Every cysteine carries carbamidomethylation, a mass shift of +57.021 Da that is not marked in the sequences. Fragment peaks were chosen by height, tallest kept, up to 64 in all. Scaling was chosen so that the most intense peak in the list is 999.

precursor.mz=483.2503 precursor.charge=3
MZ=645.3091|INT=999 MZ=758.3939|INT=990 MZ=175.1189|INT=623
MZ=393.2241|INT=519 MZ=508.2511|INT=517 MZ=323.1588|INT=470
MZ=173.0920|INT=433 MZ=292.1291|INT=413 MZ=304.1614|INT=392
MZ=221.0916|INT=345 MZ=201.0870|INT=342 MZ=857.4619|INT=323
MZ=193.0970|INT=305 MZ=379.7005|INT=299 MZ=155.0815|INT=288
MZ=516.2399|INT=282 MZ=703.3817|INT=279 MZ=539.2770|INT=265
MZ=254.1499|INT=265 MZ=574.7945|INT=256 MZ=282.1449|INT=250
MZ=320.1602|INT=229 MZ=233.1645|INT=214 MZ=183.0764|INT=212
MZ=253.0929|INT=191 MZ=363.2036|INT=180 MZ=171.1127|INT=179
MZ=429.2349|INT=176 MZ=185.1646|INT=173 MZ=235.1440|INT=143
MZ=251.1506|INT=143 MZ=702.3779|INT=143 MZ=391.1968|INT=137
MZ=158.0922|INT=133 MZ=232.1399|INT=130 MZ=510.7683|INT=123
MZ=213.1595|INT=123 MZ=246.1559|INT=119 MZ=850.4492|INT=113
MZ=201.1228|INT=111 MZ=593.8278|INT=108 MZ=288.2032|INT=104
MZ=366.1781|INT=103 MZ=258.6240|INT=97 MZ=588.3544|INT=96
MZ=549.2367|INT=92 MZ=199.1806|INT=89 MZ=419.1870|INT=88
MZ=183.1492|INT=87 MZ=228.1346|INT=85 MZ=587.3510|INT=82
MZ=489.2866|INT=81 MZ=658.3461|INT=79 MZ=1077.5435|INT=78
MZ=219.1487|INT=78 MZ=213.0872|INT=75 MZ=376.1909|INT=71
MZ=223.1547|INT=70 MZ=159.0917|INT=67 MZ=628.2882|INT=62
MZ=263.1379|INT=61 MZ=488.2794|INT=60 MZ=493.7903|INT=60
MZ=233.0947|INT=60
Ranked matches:
- EAVAGYVLHDFAR	firm
Mods: none
Monoisotopic mass: 1446.7256 Da
Mass error: +2.4 ppm
Explained intensity: 72%
Bond coverage: 11 of 12
Source protein: Peptidyl-tRNA hydrolase (pth, Q5LV91)
Neutral mass: 1446.729 Da
Fragment ions: {"y(1)": 175.1189, "y(2)": 246.1559, "y(3)": 393.2241, "y(4)": 508.2511, "y(5)": 645.3091, "y(5)^2": 323.1588, "y(6)": 758.3939, "y(6)^2": 379.7005, "y(7)": 857.4619, "y(7)^2": 429.2349, "y(8)^2": 510.7683, "y(9)": 1077.5435, "y(9)^2": 539.2770, "y(10)^2": 574.7945, "b(2)": 201.0870, "y(1)-NH3": 158.0922, "y(5)-NH3": 628.2882, "b(2)-H2O": 183.0764, "b(3)-H2O": 282.1449, "a(2)": 173.0920, "int AV": 171.1127, "int VL-CO": 185.1646, "int GY-CO": 193.0970, "int VL": 213.1595, "int GY": 221.0916, "int LH-CO": 223.1547, "int VAG": 228.1346, "int YV-CO": 235.1440, "int LH": 251.1506, "int HD": 253.0929, "int YV": 263.1379, "int AGY": 292.1291, "int GYV": 320.1602, "int LHD": 366.1781, "int VAGY": 391.1968}

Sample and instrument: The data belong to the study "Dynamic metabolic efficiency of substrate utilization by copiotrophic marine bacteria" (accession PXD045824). Organisms in this study: Alteromonas macleodii and Ruegeria pomeroyi DSS-3. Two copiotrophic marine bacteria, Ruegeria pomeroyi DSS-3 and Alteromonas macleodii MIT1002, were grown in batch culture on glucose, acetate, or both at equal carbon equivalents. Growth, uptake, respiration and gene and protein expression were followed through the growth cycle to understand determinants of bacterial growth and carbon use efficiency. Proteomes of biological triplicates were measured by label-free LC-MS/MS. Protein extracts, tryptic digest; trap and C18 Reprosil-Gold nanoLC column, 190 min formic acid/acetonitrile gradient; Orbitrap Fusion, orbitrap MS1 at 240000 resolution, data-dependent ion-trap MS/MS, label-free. Recorded for this sample: strain: DSS-3; material: cells; medium: glucose + acetate. The sample was digested using trypsin. Which instrument? Orbitrap Fusion.